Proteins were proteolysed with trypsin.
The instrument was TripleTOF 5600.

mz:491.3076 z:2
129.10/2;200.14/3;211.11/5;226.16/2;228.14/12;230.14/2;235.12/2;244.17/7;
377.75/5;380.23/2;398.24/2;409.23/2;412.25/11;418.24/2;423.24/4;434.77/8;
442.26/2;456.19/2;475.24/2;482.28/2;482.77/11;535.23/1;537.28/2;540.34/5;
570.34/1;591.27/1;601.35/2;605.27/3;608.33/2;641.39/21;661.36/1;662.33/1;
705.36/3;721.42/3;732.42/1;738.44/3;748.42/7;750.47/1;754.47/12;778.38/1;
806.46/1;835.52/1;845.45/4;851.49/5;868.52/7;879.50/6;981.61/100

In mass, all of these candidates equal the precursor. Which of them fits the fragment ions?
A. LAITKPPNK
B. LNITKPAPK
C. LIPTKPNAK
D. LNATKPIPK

B, sequence LNITKPAPK. The b and y ion matches total 3 for A, 11 for B, 2 for C and 7 for D.

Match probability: 99%
Peak assignments: y2 244.17, y4 412.25, y5 540.34, y6 641.39, y7 754.47, y7++ 377.75, y8 868.52, y8++ 434.77, b2 228.14, b4 442.26, b7 738.44, y8-NH3 851.49, b2-NH3 211.11, b7-NH3 721.42, a2 200.14